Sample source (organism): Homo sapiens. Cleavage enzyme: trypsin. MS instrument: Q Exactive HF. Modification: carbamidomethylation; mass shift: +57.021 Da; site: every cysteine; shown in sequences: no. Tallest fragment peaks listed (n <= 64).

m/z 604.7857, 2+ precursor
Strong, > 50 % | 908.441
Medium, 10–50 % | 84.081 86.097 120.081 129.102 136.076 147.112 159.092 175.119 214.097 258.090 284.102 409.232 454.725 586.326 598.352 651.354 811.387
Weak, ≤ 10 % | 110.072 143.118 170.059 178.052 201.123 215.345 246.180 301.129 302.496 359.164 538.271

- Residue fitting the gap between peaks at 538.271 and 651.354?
  Gap of 113.083 observed, consistent with residue mass 113.084 for leucine or isoleucine (L/I).

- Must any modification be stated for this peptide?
  No reportable modification.

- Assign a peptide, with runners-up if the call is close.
  WNPCLEPHR (0.99)

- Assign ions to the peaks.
  L/I immonium 86.097
H immonium 110.072
W immonium 159.092
y1 175.119
internal PC 258.090
b2-NH3 284.102
b2 301.129
y3 409.232
y7++ 454.725
y4 538.271
y5 651.354
y6 811.387
y7 908.441

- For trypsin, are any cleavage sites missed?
  None were missed.

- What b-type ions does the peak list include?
  b2.

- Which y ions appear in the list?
  y1, y3, y4, y5, y6 and y7.